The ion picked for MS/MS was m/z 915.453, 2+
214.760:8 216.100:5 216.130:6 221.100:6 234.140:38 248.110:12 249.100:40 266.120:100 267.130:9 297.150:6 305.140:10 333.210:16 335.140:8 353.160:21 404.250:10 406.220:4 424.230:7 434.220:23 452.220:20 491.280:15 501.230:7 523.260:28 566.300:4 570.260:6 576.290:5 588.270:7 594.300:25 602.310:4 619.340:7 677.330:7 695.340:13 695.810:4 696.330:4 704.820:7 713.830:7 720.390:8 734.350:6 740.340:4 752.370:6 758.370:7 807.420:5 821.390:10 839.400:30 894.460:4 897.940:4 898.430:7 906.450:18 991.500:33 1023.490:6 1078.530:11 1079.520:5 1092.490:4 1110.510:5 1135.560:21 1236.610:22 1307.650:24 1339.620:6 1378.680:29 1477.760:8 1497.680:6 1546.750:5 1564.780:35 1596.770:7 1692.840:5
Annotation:
* 266.120 = b2
* 249.100 = b2-NH3
* 1564.780 = y17
* 991.500 = y10
* 839.400 = b9
* 1378.680 = y15
* 523.260 = b5
* 594.300 = b6
* 1307.650 = y14
* 434.220 = b4-H2O
* 1236.610 = y13
* 1135.560 = y12
* 353.160 = b3
* 452.220 = b4
* 906.450 = prec-H2O 2+
* 333.210 = y3
* 491.280 = y5
* 695.340 = b7
* 248.110 = b2-H2O
* 1078.530 = y11
* 821.390 = b9-H2O
* 404.250 = y4
* 335.140 = b3-H2O
* 1477.760 = y16
* 720.390 = y7
* 713.830 = b15 2+
* 677.330 = b7-H2O
* 501.230 = int(PSSTQ)
* 1596.770 = b17
* 424.230 = a4
* 704.820 = b15-H2O 2+
* 619.340 = y6
* 1497.680 = b16
* 216.130 = y2-H2O
* 1023.490 = b11
* 734.350 = b8-H2O
* 752.370 = b8
* 1339.620 = b14
* 1692.840 = y18
* 576.290 = b6-H2O
* 1546.750 = y17-H2O
* 807.420 = y8
* 1110.510 = b12
* 1092.490 = b12-H2O
* 740.340 = b16-H2O 2+
* 894.460 = y9
* 566.300 = a6
* 602.310 = y6-NH3
Best candidate: HQSVAATGSPSSTQSAVSK - near certain
Modifications: none | Share of listed intensity explained: 84% | Backbone bonds with an ion: 17 of 18 | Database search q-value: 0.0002 | Protein match: NADH dehydrogenase [ubiquinone] iron-sulfur protein 7, mitochondrial (Ndufs7, A6K8N6) | Position in protein: 29-47 | Taxon: Rattus norvegicus | Measured neutral mass: 1828.891 Da | Specificity: one end was not made by the enzyme

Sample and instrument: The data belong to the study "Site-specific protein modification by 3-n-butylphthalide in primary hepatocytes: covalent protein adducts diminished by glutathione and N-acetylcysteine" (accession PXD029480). The biological material was derived from Rattus norvegicus. Proteolysis: trypsin. Measured on Q Exactive HF-X.